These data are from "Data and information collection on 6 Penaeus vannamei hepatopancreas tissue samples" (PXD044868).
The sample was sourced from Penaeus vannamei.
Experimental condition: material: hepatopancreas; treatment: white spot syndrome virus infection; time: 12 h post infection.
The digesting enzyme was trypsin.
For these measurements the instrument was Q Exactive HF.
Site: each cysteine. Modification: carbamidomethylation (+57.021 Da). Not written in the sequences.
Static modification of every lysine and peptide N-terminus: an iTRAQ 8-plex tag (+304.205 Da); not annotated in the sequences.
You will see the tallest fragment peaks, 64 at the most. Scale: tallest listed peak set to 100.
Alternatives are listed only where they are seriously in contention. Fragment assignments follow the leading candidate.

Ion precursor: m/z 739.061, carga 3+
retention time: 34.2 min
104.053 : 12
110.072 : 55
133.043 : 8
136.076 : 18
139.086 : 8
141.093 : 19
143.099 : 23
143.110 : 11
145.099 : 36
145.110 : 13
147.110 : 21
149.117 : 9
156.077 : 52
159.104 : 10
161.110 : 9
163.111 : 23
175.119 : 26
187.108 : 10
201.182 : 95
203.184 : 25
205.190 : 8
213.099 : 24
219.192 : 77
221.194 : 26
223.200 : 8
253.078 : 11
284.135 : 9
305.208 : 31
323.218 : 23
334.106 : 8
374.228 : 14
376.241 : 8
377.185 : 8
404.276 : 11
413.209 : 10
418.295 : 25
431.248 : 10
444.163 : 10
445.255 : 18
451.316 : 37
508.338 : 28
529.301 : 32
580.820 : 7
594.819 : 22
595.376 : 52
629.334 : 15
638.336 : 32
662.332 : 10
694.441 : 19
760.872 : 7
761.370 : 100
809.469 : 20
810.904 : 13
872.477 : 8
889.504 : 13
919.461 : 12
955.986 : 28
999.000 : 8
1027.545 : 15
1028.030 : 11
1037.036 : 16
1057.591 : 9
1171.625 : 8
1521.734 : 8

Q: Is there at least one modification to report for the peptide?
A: Negative.

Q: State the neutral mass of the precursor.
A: Computed: 2214.161 Da. Method: (m/z − 1.00728) × 3.

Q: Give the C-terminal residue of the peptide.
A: That is lysine (K).

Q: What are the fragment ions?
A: 451.316: y1 +K; 508.338: y2 +G; 595.376: y3 +S; 694.441: y4 +V; 809.469: y5 +D; 1027.545: y7 +SM; 418.295: b1 +L; 889.504: b5; 445.255: b5(2+); 1057.591: b7 +PA; 529.301: b7(2+); 594.819: b8(2+) +M; 638.336: b9(2+) +S; 1521.734: b11 +MD; 761.370: b11(2+); 810.904: b12(2+) +V; 872.477: b5-NH3; 629.334: b9-H2O(2+); 334.106: SMD internal; 104.053: imm. M

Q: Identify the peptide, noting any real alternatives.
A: LGREEPAMSMDVSGK
Confidence: 0.99
Competing matches: none found

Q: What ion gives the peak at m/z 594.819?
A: That's b8(2+) at m/z 594.819, in other words the first 8 residues (LGREEPAM), charge 2+.

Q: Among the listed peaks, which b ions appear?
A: b1, b5, b7, b8, b9, b11 and b12.